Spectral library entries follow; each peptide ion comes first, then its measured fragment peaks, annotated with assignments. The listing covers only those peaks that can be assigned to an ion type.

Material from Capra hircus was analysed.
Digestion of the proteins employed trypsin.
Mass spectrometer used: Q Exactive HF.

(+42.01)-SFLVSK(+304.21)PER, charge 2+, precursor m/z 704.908
259.108 100.0 <b2-H2O>
920.538 77.7 <y5>
175.119 65.6 <y1>
1019.603 58.5 <y6>
277.118 47.7 <b2>
401.215 41.9 <y3>
390.203 34.6 <b3>
384.191 22.9 <y3-NH3>
833.499 21.3 <y4>
1132.692 17.1 <y7>
510.310 12.7 <y6++>
227.103 12.0 <internal-PE>
305.209 11.6 <intact tag>
Chance of being right: 99%

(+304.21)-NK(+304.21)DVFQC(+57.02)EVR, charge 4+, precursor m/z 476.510
483.792 100.0 <b3++>
563.260 19.7 <y4>
274.188 17.2 <y2>
691.317 16.6 <y5>
175.119 14.6 <y1>
419.253 14.0 <b1>
674.294 13.6 <y5-NH3>
662.373 12.5 <b6-NH3++>
838.383 12.1 <y6>
426.278 8.7 <b2++>
305.210 7.0 <intact tag>
101.071 6.7 <immonium Q>
533.328 5.7 <b4++>
403.229 5.5 <y3>
290.081 5.1 <internal-C(+57.02)E>
257.160 4.9 <y2-NH3>
548.333 4.8 <internal-K(+304.21)D>
158.093 4.7 <y1-NH3>
673.307 4.0 <y5-H2O>
272.071 3.4 <internal-C(+57.02)E-H2O>
337.160 2.7 <y5-H2O++>
262.086 2.5 <internal-C(+57.02)E-CO>
276.135 2.5 <internal-FQ>
133.043 2.4 <immonium C(cam)>
546.240 2.3 <y4-NH3>
385.218 2.2 <y3-H2O>
102.055 2.1 <immonium E>
Chance of being right: 99%

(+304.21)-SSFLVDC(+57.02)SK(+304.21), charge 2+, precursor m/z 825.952
739.425 100.0 <b4>
626.345 97.2 <b3>
392.241 58.5 <b1>
953.519 52.2 <b6>
698.379 43.7 <y3>
838.484 39.5 <b5>
451.314 33.6 <y1>
608.332 33.3 <b3-H2O>
598.349 33.1 <a3>
479.273 32.6 <b2>
305.209 32.0 <intact tag>
813.411 27.7 <y4>
461.265 22.3 <b2-H2O>
538.345 22.2 <y2>
711.432 19.6 <a4>
912.482 19.1 <y5>
1025.561 15.2 <y6>
133.043 13.8 <immonium C(cam)>
364.247 12.6 <a1>
1172.615 11.5 <y7>
810.501 10.8 <a5>
Chance of being right: 99%

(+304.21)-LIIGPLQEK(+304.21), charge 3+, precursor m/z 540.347
418.293 100.0 <b1>
531.377 77.4 <b2>
701.483 39.9 <b4>
451.317 28.3 <y1>
183.149 21.9 <internal-PL-CO>
580.356 21.8 <y2>
155.081 21.7 <internal-GP>
691.389 16.0 <y3-NH3>
127.087 13.8 <internal-GP-CO>
644.462 12.9 <b3>
390.297 12.0 <a1>
345.706 10.6 <y3-H2O++>
101.071 10.4 <immonium Q>
503.381 9.9 <a2>
708.416 9.4 <y3>
211.145 6.6 <internal-PL>
268.166 6.3 <internal-IGP>
562.347 6.0 <y2-H2O>
339.203 5.0 <internal-PLQ>
821.502 4.9 <y4>
690.405 4.0 <y3-H2O>
102.055 2.6 <immonium E>
171.113 2.6 <internal-IG>
616.472 2.2 <a3>
Chance of being right: 99%

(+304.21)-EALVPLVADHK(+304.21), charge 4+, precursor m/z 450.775
505.289 100.0 <b2>
434.251 62.6 <b1>
618.372 58.5 <b3>
183.149 57.1 <internal-PL-CO>
211.144 51.4 <internal-PL>
110.071 41.6 <immonium H>
294.690 28.6 <y2++>
588.374 26.3 <y2>
437.257 25.0 <y5++>
102.055 19.0 <immonium E>
387.722 17.3 <y4++>
590.377 17.0 <a3>
542.326 15.6 <y7++>
774.436 13.2 <y4>
477.295 12.7 <a2>
185.165 11.9 <internal-LV-CO>
310.213 10.8 <internal-LVP>
352.205 10.2 <y3++>
493.801 9.0 <y6++>
703.400 8.5 <y3>
399.224 8.2 <internal-LVAD>
496.277 7.2 <internal-PLVAD>
213.160 5.1 <internal-LV>
873.507 5.0 <y5>
343.200 4.9 <y3-H2O++>
361.885 4.5 <y7+++>
378.718 4.2 <y4-H2O++>
225.098 4.1 <internal-DH-CO>
253.093 3.9 <internal-DH>
Chance of being right: 99%

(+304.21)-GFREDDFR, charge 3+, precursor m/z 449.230
322.188 100.0 <y2>
175.119 35.0 <y1>
362.231 31.4 <b1>
512.752 29.7 <b6++>
455.239 22.5 <b5++>
112.087 18.0 <immonium R-NH3>
158.093 14.8 <y1-NH3>
305.162 12.6 <y2-NH3>
681.282 8.6 <y5>
481.305 8.2 <a2>
437.216 8.0 <y3>
509.298 6.5 <b2>
102.055 6.3 <immonium E>
333.205 5.0 <b3++>
552.240 4.8 <y4>
663.268 4.5 <y5-H2O>
305.210 3.8 <intact tag>
397.724 2.3 <b4++>
820.356 2.2 <y6-NH3>
Chance of being right: 99%